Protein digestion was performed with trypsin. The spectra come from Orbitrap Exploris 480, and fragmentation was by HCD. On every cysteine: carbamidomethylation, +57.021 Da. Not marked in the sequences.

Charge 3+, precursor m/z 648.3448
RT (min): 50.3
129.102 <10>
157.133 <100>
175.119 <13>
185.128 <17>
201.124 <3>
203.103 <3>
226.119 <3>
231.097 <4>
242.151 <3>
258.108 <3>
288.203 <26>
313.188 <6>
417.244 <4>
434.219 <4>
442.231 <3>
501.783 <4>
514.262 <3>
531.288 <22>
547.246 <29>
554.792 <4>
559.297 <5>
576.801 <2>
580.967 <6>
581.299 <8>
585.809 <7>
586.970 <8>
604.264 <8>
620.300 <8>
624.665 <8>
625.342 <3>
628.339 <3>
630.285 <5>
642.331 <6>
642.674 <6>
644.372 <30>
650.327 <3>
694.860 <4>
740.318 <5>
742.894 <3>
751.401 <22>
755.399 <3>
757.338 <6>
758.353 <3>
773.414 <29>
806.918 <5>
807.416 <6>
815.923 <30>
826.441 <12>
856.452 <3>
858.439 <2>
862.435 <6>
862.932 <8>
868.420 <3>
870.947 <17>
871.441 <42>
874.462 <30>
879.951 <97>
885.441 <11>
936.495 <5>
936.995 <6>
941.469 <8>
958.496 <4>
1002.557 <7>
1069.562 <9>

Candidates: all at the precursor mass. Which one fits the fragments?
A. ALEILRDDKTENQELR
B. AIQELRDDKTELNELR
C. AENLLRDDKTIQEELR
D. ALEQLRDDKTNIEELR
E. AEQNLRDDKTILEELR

Candidate B.

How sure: 0.99
Matched peaks: 175.119 y1+ | 288.203 y2+ | 417.244 y3+ | 531.288 y4+ | 644.372 y5+ | 773.414 y6+ | 874.462 y7+ | 1002.557 y8+ | 501.783 y8++ | 559.297 y9++ | 694.860 y11++ | 751.401 y12++ | 815.923 y13++ | 879.951 y14++ | 586.970 y14+++ | 936.495 y15++ | 624.665 y15+++ | 185.128 b2+ | 313.188 b3+ | 442.231 b4+ | 826.441 b7+ | 941.469 b8+ | 1069.562 b9+ | 585.809 b10++ | 650.327 b11++ | 514.262 y4-NH3+ | 755.399 y6-H2O+ | 856.452 y7-H2O+ | 742.894 y12-NH3++ | 806.918 y13-H2O++ | 807.416 y13-NH3++ | 870.947 y14-H2O++ | 871.441 y14-NH3++ | 576.801 b10-H2O++ | 157.133 a2+ | 642.674 precursor-NH3+++ | 203.103 internal-TE-CO | 231.097 internal-TE | 242.151 internal-IQ | 258.108 internal-QE | 936.995 y15++ M+1